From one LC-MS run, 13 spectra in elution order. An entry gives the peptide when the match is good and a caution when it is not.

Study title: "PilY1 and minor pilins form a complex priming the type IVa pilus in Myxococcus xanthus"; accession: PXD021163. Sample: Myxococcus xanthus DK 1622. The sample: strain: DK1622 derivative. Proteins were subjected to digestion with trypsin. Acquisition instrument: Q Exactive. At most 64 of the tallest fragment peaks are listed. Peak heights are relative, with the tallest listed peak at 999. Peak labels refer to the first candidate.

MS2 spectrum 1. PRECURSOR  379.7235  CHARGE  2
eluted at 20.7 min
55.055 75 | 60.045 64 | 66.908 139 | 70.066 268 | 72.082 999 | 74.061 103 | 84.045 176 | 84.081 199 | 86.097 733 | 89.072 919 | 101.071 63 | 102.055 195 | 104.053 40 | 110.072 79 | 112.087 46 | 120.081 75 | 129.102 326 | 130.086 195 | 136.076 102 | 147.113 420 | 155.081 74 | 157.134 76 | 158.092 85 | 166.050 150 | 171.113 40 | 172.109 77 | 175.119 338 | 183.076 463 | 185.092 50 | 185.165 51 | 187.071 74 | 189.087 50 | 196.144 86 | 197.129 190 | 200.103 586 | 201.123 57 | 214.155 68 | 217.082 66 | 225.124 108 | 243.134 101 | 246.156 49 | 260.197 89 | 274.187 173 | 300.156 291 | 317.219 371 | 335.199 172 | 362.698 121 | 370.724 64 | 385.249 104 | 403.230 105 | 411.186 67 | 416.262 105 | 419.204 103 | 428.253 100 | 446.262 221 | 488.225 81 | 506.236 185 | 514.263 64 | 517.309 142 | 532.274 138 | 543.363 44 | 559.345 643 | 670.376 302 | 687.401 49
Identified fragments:
84.045 immonium E-H2O
84.081 immonium K-NH3
86.097 immonium L/I
101.071 immonium Q
102.055 immonium E
129.102 y1-H2O
130.086 y1-NH3
147.113 y1
172.109 a2
183.076 b2-NH3
200.103 b2
260.197 y2
300.156 int(LEG)
317.219 y3
335.199 y6-H2O++
428.253 y4-H2O
446.262 y4
559.345 y5
670.376 y6-NH3
687.401 y6
Best hit: AQLEGLK 99%
Mass error: -1.3 ppm
Intensity explained: 48%

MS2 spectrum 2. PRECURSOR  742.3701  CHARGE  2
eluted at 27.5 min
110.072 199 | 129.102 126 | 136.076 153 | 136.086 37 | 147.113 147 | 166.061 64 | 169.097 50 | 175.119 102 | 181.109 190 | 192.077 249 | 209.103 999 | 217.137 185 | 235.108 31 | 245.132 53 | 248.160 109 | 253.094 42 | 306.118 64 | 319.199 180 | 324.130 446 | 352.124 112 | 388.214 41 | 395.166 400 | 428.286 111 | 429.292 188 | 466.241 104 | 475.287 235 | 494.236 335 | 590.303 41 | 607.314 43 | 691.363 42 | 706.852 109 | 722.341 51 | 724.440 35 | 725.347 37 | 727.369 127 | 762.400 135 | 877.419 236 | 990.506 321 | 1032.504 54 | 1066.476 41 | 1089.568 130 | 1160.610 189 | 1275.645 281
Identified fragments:
110.072 immonium H
129.102 y1-H2O
147.113 y1
181.109 a2
209.103 b2
248.160 y2
253.094 int(HD)
306.118 b3-H2O
319.199 y3
324.130 b3
395.166 b4
466.241 a5
475.287 y5
494.236 b5
590.303 y6
607.314 b6
691.363 y7
706.852 y14++
722.341 b7
762.400 y8
877.419 y9
990.506 y10
1066.476 b11
1089.568 y11
1160.610 y12
1275.645 y13
Best hit: AHDAVIDATDGVATK 99%
Mass error: -3.9 ppm
Intensity explained: 76%

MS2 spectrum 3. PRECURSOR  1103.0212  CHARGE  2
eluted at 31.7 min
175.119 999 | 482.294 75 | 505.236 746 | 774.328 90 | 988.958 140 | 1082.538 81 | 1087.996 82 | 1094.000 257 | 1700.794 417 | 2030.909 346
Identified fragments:
175.119 y1
505.236 y4
774.328 y7
988.958 y17++
1094.000 precursor-H2O++
1700.794 b15
2030.909 b18
Best hit: VESFPHNSTIYRPGDNTDR 60%

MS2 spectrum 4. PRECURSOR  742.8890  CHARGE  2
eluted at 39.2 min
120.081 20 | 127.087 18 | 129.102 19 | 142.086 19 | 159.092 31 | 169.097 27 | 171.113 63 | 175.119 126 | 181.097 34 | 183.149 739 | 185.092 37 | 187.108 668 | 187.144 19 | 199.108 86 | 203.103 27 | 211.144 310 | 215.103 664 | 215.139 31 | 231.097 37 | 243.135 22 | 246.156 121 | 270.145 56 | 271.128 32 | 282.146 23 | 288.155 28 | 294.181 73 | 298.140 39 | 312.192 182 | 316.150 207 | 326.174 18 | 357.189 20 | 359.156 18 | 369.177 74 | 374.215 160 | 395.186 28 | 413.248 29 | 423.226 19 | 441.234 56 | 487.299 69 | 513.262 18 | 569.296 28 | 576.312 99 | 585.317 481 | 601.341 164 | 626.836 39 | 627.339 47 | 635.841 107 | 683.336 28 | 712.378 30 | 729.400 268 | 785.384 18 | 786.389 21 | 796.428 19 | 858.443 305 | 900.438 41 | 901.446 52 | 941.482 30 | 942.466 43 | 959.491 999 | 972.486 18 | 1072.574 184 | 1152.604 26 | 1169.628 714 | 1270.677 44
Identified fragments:
171.113 int(TP-CO)
175.119 y1
181.097 int(TP-H2O)
183.149 int(PI-CO)
187.108 a2
187.144 int(IT-CO)
199.108 int(TP)
203.103 int(TE-CO)
211.144 int(PI)
215.103 b2
215.139 int(IT)
231.097 int(TE)
246.156 y2
288.155 a3
294.181 int(TPI-H2O)
298.140 b3-H2O
312.192 int(TPI)
316.150 b3
357.189 y3-NH3
359.156 int(TEQ)
374.215 y3
441.234 int(PITE)
487.299 y4
569.296 int(PITEQ)
576.312 y10-H2O++
585.317 y10++
601.341 y5
626.836 y11-H2O++
627.339 b6
635.841 y11++
683.336 int(PITEQN)
712.378 y6-NH3
729.400 y6
858.443 y7
941.482 y8-H2O
942.466 y8-NH3
959.491 y8
1072.574 y9
1152.604 y10-NH3
1169.628 y10
1270.677 y11
Best hit: DVTPITEQNIQAR 99%
Mass error: +0.3 ppm
Intensity explained: 92%

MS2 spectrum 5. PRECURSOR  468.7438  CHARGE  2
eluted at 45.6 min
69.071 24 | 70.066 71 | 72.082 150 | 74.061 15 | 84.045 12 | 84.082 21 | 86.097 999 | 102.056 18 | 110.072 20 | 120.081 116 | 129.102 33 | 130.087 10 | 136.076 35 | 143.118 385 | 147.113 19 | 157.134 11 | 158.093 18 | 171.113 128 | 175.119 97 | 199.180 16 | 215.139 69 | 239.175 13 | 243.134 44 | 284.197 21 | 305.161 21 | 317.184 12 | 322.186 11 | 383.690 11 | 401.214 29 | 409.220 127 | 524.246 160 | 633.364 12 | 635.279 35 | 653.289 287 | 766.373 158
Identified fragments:
84.045 immonium E-H2O
86.097 immonium L/I
102.056 immonium E
120.081 immonium F
143.118 a2
158.093 y1-NH3
171.113 b2
175.119 y1
215.139 int(IE-CO)
243.134 int(IE)
284.197 b3
305.161 y2-NH3
322.186 y2
383.690 y6++
409.220 y3
524.246 y4
635.279 y5-H2O
653.289 y5
766.373 y6
Best hit: GLIEDSFR 99%
Mass error: +1.9 ppm
Intensity explained: 85%

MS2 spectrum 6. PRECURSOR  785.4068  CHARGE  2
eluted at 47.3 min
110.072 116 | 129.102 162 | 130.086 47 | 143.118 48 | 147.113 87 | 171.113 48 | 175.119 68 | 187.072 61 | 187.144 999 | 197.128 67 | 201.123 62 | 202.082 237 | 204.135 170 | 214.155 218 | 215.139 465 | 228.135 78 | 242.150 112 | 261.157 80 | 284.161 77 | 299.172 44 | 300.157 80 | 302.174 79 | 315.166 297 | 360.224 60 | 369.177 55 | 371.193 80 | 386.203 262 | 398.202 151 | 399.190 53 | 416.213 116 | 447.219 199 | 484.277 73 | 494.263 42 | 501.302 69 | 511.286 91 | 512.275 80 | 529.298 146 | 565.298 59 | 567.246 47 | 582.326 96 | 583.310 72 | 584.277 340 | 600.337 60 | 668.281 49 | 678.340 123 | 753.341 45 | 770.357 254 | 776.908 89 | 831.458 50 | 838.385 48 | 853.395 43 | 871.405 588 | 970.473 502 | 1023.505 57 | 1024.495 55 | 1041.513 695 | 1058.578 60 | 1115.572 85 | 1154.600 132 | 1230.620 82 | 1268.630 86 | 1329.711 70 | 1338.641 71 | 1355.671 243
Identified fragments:
110.072 immonium H
129.102 y1-H2O
130.086 y1-NH3
143.118 int(AV-CO)
147.113 y1
171.113 int(AV)
187.072 int(EG)
187.144 a2
197.128 b2-H2O
201.123 int(LS)
202.082 int(SN)
204.135 y2
215.139 b2
228.135 int(NL)
284.161 b3-H2O
299.172 int(NLA)
302.174 b3
315.166 y3-H2O
386.203 int(SNLA)
398.202 b4-H2O
399.190 b4-NH3
416.213 b4
447.219 y4
501.302 a5
511.286 b5-H2O
512.275 b5-NH3
529.298 b5
582.326 b6-H2O
583.310 b6-NH3
584.277 y5
600.337 b6
678.340 y12++
770.357 y6
853.395 y7-H2O
871.405 y7
970.473 y8
1023.505 y9-H2O
1024.495 y9-NH3
1041.513 y9
1154.600 y10
1268.630 y11
1338.641 y12-NH3
1355.671 y12
Best hit: TLSNLAVTWHNEGK 99%
Mass error: +2.8 ppm
Intensity explained: 83%

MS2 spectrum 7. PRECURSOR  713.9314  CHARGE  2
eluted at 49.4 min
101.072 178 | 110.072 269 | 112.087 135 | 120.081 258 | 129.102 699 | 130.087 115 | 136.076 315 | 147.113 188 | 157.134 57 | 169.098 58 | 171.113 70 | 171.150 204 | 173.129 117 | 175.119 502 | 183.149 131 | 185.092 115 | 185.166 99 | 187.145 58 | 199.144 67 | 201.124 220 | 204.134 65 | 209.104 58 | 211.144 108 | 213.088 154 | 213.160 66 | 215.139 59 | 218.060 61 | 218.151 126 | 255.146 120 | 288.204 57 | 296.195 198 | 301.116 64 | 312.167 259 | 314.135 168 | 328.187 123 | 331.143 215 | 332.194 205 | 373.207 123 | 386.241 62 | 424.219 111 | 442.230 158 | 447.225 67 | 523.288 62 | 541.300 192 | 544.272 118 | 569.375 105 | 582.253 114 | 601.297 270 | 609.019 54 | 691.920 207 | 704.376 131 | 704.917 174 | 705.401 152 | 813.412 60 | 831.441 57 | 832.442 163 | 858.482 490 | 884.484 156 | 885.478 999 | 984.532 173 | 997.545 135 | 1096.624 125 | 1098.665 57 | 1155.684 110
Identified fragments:
112.087 immonium R-NH3
136.076 immonium Y
173.129 a2
175.119 y1
201.124 b2
255.146 y2-NH3
296.195 b3-H2O
312.167 y3-NH3
569.375 b5
704.917 precursor-H2O++
858.482 y8
997.545 y9-NH3
1096.624 y10-NH3
1098.665 b10
1155.684 b11
Best hit: VTIVRPGYIVGPR 90%
Mass error: +1.8 ppm
Intensity explained: 29%

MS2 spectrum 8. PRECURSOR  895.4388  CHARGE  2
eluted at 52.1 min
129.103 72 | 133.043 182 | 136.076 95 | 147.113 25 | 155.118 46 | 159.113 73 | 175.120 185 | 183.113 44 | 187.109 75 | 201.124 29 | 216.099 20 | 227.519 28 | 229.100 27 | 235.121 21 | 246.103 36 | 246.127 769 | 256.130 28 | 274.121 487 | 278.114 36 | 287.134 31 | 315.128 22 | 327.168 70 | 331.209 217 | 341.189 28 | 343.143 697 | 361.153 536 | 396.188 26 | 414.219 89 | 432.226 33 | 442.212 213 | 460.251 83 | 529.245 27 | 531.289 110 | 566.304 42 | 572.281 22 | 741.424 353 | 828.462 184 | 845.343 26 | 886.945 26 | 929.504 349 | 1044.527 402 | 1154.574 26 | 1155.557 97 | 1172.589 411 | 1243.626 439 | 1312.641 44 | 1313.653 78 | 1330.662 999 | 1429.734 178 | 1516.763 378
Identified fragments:
133.043 a1
159.113 int(SV-CO)
175.120 y1
183.113 int(LS-H2O)
187.109 int(SV)
201.124 int(LS)
246.127 a2
274.121 b2
287.134 int(SAQ)
315.128 int(AQD)
331.209 y3
343.143 b3-H2O
361.153 b3
442.212 b4-H2O
460.251 y4
529.245 b5-H2O
531.289 y5
741.424 y7
828.462 y8
929.504 y9
1044.527 y10
1154.574 y11-H2O
1155.557 y11-NH3
1172.589 y11
1243.626 y12
1330.662 y13
1429.734 y14
1516.763 y15
Best hit: C(+57.02)LSVSAQDTSPLAEGVR 99%
Mass error: -2.5 ppm
Intensity explained: 89%

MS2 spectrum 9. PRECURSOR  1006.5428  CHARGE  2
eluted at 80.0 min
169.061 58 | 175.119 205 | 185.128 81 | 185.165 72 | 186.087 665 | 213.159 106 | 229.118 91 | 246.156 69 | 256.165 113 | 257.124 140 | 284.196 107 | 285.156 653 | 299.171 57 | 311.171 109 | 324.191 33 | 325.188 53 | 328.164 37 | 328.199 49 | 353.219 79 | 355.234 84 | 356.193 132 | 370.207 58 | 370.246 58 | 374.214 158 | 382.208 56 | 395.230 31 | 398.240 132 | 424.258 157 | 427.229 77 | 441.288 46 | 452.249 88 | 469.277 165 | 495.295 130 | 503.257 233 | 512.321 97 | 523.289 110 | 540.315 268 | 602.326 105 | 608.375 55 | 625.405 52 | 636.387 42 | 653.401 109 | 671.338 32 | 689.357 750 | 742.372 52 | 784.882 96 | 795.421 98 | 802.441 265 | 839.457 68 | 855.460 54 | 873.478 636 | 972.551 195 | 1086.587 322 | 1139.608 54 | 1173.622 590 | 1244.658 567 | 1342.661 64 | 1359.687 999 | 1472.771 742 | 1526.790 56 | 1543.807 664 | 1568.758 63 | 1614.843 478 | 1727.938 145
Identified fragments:
169.061 b2-NH3
175.119 y1
185.128 int(LA)
185.165 int(VL-CO)
186.087 b2
213.159 int(VL)
229.118 int(LD)
246.156 y2
256.165 int(LAA)
284.196 int(VLA)
285.156 b3
355.234 int(VLAA)
370.246 a4
374.214 y3
398.240 b4
452.249 b5-NH3
469.277 b5
503.257 y4
512.321 a6
523.289 b6-NH3
540.315 b6
602.326 y5
625.405 a7
653.401 b7
689.357 y6
802.441 y7
839.457 b9
855.460 y8-H2O
873.478 y8
972.551 y9
1086.587 y10
1139.608 b12
1173.622 y11
1244.658 y12
1342.661 y13-NH3
1359.687 y13
1472.771 y14
1526.790 y15-NH3
1543.807 y15
1614.843 y16
1727.938 y17
Best hit: GQVLAALDASNVAISVEQAR 99%
Mass error: +0.6 ppm
Intensity explained: 86%

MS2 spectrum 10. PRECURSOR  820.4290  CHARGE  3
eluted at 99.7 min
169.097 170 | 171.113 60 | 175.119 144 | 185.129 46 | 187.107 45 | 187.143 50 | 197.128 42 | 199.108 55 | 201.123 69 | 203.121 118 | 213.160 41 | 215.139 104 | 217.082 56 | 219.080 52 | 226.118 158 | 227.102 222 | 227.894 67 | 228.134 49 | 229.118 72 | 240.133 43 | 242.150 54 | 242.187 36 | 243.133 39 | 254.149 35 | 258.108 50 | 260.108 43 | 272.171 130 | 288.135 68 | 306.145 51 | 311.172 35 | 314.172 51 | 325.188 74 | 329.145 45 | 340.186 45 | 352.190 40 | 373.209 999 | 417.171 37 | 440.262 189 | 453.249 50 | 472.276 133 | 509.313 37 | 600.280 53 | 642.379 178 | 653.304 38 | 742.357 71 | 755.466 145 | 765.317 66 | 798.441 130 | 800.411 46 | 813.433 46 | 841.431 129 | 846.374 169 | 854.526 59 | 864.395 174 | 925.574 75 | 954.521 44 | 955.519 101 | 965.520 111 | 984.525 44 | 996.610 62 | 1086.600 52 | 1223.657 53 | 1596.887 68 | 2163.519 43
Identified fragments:
169.097 int(PA)
171.113 int(AV)
187.107 y3++
197.128 int(VP)
199.108 int(PE-CO)
213.160 int(VL)
219.080 int(AM(+15.99))
226.118 int(PAG)
227.102 int(PE)
228.134 int(AGV)
242.150 int(AAV)
258.108 int(QE)
260.108 int(MQ)
288.135 b3-H2O
306.145 b3
325.188 int(VPAG)
329.145 int(QEA)
373.209 y3
453.249 int(PAGVGA)
472.276 y4
642.379 y6
755.466 y7
765.317 b7
798.441 y17++
846.374 b8-H2O
854.526 y8
864.395 b8
925.574 y9
996.610 y10
Best hit: GTFMQEAVPAGVGAM(+15.99)AAVLGLVPEK 90%
Mass error: +2.1 ppm
Intensity explained: 60%

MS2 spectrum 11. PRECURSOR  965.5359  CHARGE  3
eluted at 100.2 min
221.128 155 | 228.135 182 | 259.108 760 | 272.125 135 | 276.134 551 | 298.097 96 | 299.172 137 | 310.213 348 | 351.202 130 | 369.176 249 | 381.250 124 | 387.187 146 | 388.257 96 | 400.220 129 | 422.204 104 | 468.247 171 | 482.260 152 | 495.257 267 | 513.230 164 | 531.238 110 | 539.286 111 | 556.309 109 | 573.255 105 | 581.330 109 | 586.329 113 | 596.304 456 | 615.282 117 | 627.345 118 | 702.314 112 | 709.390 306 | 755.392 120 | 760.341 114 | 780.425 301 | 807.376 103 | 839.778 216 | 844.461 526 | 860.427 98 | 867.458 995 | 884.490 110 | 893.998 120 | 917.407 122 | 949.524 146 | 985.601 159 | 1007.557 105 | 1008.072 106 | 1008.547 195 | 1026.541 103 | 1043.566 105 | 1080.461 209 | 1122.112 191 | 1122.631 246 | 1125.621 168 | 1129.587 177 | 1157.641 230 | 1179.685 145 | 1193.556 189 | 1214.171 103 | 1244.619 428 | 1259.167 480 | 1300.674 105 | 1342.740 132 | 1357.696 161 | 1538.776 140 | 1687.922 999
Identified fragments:
272.125 b3
299.172 int(AVQ)
310.213 int(PVI)
369.176 b4
381.250 int(PVIA)
388.257 y3
400.220 int(TAVQ)
468.247 b5
581.330 b6
709.390 b8
844.461 y15++
893.998 y16++
949.524 y17-NH3++
985.601 y9
1007.557 y18++
1122.112 y21++
1157.641 y22++
1179.685 y11
1214.171 y23++
1342.740 y12
1687.922 y15
Best hit: GDVPVIAGTAVQVPTFYGHGLTLNVQLK 90%
Mass error: +5.4 ppm
Intensity explained: 34%

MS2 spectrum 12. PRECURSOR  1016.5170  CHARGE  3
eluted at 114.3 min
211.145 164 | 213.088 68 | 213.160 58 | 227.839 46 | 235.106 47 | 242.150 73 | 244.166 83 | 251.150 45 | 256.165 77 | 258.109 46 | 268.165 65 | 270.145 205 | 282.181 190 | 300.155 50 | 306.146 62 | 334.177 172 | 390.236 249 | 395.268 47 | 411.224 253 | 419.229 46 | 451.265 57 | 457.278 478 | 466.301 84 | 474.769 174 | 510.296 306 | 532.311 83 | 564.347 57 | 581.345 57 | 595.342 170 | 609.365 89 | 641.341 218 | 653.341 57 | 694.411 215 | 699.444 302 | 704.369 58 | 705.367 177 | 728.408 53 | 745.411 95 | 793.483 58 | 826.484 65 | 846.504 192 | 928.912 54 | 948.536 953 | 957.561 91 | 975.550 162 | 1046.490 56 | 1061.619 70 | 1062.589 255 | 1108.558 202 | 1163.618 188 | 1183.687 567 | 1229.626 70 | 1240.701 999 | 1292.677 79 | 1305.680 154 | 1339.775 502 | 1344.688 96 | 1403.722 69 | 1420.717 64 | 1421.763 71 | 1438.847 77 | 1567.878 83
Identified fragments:
256.165 b3
390.236 y4
419.229 b4
532.311 b5
699.444 y7
846.504 y8
975.550 y9
1062.589 y10
1163.618 y11
1229.626 b12-NH3
1292.677 y12
1403.722 y13-NH3
1420.717 y13
Best hit: LAAYLLDADAQTYFAQETSEFPLVSGVK 90%
Mass error: +3.8 ppm
Intensity explained: 18%
Probably mixed in: LAPLAEVVGPLFGAQIPAAAK, charge 2, m/z 1017.10; its peaks: b3 282.181, b4 395.268, y5 457.278, b5 466.301, b6 595.342, b7 694.411, b8 793.483, y12 1183.687, y13 1240.701, y14 1339.775, y15 1438.847, y16 1567.878

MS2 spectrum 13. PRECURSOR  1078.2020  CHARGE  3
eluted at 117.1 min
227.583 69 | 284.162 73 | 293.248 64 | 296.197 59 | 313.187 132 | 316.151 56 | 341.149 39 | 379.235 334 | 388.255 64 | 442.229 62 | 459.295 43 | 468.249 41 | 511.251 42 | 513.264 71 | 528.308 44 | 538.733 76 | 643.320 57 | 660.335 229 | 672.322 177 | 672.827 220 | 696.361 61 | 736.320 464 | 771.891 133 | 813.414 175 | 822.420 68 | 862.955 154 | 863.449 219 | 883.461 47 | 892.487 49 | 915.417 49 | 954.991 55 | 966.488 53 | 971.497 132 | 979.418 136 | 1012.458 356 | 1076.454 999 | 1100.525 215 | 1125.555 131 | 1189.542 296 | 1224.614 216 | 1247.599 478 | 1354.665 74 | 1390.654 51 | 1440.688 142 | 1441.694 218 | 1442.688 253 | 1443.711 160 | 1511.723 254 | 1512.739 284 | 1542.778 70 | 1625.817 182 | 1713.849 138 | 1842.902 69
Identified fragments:
296.197 int(PVV)
341.149 int(PGAD)
513.264 b5
538.733 y10++
643.320 b6-NH3
660.335 b6
672.322 y6-CH4SO
736.320 y6
971.497 b9
979.418 y9
1012.458 y10-CH4SO
1076.454 y10
1100.525 b10
1189.542 y11
1224.614 y12-CH4SO
1247.599 b11
1443.711 b13
1542.778 b14
1625.817 b15-H2O
Best hit: IGVDQFPDVEFPVVTVTTVLPGADPESM(+15.99)EK 90%
Mass error: -1.7 ppm
Intensity explained: 53%